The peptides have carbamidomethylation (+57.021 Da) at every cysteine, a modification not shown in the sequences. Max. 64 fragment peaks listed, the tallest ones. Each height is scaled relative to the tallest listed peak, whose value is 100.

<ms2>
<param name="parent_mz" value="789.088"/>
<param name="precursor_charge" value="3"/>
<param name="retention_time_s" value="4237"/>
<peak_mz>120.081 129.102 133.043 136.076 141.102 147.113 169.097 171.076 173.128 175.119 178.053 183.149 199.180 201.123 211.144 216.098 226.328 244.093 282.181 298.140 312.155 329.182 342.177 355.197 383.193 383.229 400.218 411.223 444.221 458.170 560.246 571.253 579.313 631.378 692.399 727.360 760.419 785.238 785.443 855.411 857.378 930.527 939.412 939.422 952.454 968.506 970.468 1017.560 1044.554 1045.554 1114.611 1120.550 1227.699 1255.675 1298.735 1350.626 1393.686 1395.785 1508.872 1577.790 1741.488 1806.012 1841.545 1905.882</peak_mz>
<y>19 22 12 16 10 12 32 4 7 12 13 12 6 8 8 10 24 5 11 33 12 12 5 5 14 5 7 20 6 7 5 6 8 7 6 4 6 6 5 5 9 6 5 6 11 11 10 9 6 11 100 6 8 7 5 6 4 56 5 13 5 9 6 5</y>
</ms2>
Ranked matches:
1. QSLACPAELPALPSGLEKDQIK, 0.99
PTMs: only the fixed ones
Molecular formula: C103H173N27O34S
Share of listed intensity explained: 69%
Bond coverage: 14 of 21
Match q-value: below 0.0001
Order taken from the database: Q1-S2, P6-E8, G15-L16, K18-I21
Fragment ions:
147.113 → y1
631.378 → y5
760.419 → y6
930.527 → y8
1017.560 → y9
1114.611 → y10
1227.699 → y11
1298.735 → y12
1395.785 → y13
1508.872 → y14
1806.012 → y17
216.098 → b2
329.182 → b3
400.218 → b4
560.246 → b5
857.378 → b8
970.468 → b9
129.102 → y1-H2O
312.155 → b3-NH3
383.193 → b4-NH3
952.454 → b9-H2O
1120.550 → b11-H2O
141.102 → int. PA-CO
169.097 → int. PA
173.128 → int. SL-CO
183.149 → int. LP-CO
201.123 → int. SL
211.144 → int. LP
244.093 → int. DQ
282.181 → int. LPA
298.140 → int. PAE
355.197 → int. LPSG
411.223 → int. PAEL
458.170 → int. CPAE
579.313 → int. PAELPA
133.043 → Imm-C(cam)

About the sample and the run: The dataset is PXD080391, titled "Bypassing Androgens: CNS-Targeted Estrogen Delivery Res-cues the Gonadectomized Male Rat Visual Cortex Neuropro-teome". Sample from Rattus norvegicus. The sample: strain: Brown Norway; material: visual cortex; treatment: orchiectomy. The protein sample was treated with trypsin for digestion. The instrument was Orbitrap Exploris 480.